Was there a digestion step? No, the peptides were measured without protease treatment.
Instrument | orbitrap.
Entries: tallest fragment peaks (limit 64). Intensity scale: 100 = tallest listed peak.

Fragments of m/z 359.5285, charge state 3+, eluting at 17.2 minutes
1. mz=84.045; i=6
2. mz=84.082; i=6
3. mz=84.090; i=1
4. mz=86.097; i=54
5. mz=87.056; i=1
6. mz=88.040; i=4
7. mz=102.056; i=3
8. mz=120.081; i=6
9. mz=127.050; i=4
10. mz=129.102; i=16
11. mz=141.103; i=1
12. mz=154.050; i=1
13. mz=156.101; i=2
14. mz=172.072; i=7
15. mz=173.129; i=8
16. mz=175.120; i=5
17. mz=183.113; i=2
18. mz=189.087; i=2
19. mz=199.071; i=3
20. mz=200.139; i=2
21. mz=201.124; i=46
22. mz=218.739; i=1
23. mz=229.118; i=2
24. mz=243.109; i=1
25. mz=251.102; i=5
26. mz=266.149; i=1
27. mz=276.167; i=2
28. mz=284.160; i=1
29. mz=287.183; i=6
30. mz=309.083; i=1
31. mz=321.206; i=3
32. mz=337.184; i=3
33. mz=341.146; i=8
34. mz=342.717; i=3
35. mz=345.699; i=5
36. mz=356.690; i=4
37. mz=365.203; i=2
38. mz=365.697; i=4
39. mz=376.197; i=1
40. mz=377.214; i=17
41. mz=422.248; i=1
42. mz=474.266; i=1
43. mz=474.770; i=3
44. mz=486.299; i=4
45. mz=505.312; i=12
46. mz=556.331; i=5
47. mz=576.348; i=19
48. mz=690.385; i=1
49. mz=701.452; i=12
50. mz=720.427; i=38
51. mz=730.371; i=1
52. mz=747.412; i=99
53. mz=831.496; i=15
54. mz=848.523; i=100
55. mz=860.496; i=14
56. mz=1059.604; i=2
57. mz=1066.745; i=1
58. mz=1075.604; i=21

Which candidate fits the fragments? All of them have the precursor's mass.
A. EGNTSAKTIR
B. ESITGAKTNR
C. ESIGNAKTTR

C
Matches among the b and y ions: 2 for A, 4 for B and 10 for C.

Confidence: 0.99
Marked peaks:
m/z 175.12: y1
m/z 276.17: y2
m/z 377.21: y3
m/z 505.31: y4
m/z 576.35: y5
m/z 690.39: y6
m/z 345.70: y6++
m/z 747.41: y7
m/z 860.50: y8
m/z 474.27: y9++
m/z 337.18: y6-NH3++
m/z 365.20: y7-H2O++
m/z 365.70: y7-NH3++
m/z 199.07: b2-H2O
m/z 102.06: a1
m/z 189.09: a2
m/z 172.07: int. GN
m/z 173.13: int. SI-CO
m/z 183.11: int. SI-H2O
m/z 200.14: int. AK
m/z 201.12: int. SI
m/z 243.11: int. GNA
m/z 84.05: imm E-H2O
m/z 84.08: imm K-NH3
m/z 86.10: imm L/I
m/z 87.06: imm N